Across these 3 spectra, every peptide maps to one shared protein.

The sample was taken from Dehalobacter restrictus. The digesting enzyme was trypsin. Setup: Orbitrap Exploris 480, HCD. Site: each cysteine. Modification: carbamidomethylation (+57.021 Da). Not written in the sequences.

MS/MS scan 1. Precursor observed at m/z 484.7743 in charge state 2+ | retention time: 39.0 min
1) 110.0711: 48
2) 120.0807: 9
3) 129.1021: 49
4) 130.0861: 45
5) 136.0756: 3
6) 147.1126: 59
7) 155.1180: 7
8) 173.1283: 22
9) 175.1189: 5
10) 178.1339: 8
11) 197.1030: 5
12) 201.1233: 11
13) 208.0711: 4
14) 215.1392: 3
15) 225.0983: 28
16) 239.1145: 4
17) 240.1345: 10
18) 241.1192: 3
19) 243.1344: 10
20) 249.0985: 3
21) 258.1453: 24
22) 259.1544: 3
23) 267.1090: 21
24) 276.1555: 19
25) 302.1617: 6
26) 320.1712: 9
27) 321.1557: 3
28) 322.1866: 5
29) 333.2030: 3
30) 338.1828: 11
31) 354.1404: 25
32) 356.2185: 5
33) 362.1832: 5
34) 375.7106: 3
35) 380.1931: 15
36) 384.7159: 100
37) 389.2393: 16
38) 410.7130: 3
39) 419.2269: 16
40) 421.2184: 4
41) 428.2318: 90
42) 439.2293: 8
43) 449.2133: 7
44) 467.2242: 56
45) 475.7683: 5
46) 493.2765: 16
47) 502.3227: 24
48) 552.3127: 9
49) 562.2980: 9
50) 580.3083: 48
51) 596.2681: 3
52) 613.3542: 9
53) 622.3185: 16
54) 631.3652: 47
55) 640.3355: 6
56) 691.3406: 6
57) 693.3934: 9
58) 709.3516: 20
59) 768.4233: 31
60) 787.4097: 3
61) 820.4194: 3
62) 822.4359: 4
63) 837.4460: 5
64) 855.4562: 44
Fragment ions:
ion	m/z
y1	147.1126
y2	276.1555
y3	389.2393
y4	502.3227
y5	631.3652
y6	768.4233
y6^2	384.7159
y7	855.4562
y7^2	428.2318
b2	201.1233
b3	338.1828
b4	467.2242
b5	580.3083
b6	693.3934
b7	822.4359
y1-18	129.1021
y1-17	130.0861
y2-18	258.1453
y5-18	613.3542
y6-18^2	375.7106
y7-18	837.4460
y7-18^2	419.2269
b3-18	320.1712
b4-18	449.2133
b5-18	562.2980
a2	173.1283
a4	439.2293
a5	552.3127
prec-18^2	475.7683
internal SH-28	197.1030
internal EI-28	215.1392
internal SH	225.0983
internal HE-28	239.1145
internal EI	243.1344
internal HE-18	249.0985
internal HE	267.1090
internal SHE	354.1404
internal EIL	356.2185
internal HEI-18	362.1832
internal HEI	380.1931
internal HEIL	493.2765
immonium H	110.0711
Best candidate: ISHEILEK
Confidence: 99%
Next best: -

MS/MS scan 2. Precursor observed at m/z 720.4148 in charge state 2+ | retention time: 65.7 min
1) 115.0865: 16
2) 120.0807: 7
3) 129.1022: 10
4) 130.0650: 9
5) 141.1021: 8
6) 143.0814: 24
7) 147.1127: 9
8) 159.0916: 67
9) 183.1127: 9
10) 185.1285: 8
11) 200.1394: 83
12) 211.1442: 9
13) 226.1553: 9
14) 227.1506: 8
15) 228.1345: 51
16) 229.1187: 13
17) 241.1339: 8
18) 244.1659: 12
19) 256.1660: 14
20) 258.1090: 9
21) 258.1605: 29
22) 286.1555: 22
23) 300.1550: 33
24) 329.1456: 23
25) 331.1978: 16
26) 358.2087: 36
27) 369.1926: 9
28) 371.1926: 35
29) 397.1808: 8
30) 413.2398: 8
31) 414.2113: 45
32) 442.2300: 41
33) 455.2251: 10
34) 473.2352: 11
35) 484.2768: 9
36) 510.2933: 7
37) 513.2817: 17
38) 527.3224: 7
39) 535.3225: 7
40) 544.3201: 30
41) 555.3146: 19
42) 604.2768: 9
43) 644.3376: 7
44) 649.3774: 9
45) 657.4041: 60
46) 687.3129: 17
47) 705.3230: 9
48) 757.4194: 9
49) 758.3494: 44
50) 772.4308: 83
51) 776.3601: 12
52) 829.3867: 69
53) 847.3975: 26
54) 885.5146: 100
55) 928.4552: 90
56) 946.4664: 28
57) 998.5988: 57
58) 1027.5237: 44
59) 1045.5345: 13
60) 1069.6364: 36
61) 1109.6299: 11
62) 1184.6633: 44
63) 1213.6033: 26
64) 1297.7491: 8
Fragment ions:
ion	m/z
y1	147.1127
y3	331.1978
y5	544.3201
y6	657.4041
y7	772.4308
y8	885.5146
y9	998.5988
y10	1069.6364
y10^2	535.3225
y11	1184.6633
y12	1297.7491
y12^2	649.3774
b2	143.0814
b3	256.1660
b4	371.1926
b5	442.2300
b6	555.3146
b11	1109.6299
y1-18	129.1022
a2	115.0865
a6	527.3224
internal ALD	300.1550
internal LDAL	413.2398
Best candidate: AALDALLDLGRPSK
Confidence: 99%
Next best: -

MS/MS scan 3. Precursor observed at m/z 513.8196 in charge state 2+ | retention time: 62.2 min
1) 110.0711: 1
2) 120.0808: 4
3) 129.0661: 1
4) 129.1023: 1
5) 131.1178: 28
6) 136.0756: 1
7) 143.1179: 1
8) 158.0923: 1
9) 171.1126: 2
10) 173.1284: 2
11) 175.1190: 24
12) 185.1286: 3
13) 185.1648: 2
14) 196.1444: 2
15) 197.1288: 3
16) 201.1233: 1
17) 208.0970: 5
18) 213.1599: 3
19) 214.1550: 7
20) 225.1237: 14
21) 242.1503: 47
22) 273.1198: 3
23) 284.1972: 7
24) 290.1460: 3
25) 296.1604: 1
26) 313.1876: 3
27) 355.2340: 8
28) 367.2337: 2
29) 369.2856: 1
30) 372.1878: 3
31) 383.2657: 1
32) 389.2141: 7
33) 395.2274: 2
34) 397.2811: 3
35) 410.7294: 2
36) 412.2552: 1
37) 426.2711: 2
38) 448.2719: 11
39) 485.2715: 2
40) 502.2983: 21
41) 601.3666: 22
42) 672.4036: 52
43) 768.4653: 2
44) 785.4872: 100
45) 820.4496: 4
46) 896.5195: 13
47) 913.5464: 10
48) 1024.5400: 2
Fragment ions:
ion	m/z
y1	175.1190
y2	290.1460
y3	389.2141
y4	502.2983
y5	601.3666
y6	672.4036
y7	785.4872
y8	913.5464
b2	242.1503
b3	355.2340
b4	426.2711
y1-17	158.0923
y2-17	273.1198
y3-17	372.1878
y4-17	485.2715
y7-17	768.4653
y8-17	896.5195
y8-18^2	448.2719
b2-17	225.1237
a2	214.1550
internal AV-28	143.1179
internal AV	171.1126
internal LA	185.1286
internal VL-28	185.1648
internal VL	213.1599
internal LAV	284.1972
internal QLA	313.1876
internal AVLV	383.2657
internal LAVL	397.2811
internal QLAV	412.2552
Best candidate: IQLAVLVDR
Confidence: 99%
Next best: -

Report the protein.
Bifunctional protein PyrR (pyrR, A0A857DIK2).

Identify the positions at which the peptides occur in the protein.
ISHEILEK (22-29), AALDALLDLGRPSK (116-129), IQLAVLVDR (130-138).

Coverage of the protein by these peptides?
31 of 181 amino acid residues (17%).